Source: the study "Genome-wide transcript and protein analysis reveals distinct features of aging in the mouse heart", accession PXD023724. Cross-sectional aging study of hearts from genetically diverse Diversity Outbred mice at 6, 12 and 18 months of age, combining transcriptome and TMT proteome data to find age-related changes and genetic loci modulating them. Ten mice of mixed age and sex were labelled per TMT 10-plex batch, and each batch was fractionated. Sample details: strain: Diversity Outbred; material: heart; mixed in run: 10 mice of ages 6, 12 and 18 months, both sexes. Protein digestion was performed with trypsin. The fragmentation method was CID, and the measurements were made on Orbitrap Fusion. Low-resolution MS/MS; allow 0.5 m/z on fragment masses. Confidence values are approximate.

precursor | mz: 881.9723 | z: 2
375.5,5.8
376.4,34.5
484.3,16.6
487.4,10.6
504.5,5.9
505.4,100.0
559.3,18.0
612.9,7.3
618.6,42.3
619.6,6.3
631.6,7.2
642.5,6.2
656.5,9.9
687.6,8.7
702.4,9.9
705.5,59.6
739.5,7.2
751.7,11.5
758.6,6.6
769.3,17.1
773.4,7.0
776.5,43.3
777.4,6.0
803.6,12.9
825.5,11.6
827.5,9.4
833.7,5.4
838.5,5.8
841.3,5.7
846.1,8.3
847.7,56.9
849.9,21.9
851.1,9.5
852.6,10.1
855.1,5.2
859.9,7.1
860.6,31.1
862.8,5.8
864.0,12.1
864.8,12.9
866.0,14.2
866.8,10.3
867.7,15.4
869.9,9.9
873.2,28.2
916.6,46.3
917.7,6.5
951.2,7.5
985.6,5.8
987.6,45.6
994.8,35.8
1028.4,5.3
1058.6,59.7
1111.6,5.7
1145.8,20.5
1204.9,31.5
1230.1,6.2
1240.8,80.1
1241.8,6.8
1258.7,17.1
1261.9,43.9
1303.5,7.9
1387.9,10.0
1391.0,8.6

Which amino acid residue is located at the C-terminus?
That is lysine (K).

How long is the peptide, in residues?
Length: 15 residues.

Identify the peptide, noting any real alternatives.
(+42.01)-AATSEGPLFAASIEK(+229.16) [99%]

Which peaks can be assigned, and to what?
376.4 is y1 +K(+229.16); 505.4 is y2 +E; 618.6 is y3 +I; 705.5 is y4 +S; 776.5 is y5 +A; 847.7 is y6 +A; 994.8 is y7 +F; 1204.9 is y9 +PL; 1261.9 is y10 +G; 631.6 is y10++; 1391.0 is y11 +E; 739.5 is y12++ +S; 825.5 is y14++ +AT; 559.3 is b6; 656.5 is b7 +P; 916.6 is b9 +LF; 987.6 is b10 +A; 1058.6 is b11 +A; 1145.8 is b12 +S; 1258.7 is b13 +I; 1387.9 is b14 +E; 487.4 is y2-H2O; 758.6 is y5-H2O; 484.3 is b5-H2O; 1240.8 is b13-H2O; 873.2 is precursor-H2O++; 619.6 is y3 iso1; 777.4 is y5 iso1; 917.7 is b9 iso1; 1241.8 is b13-H2O iso1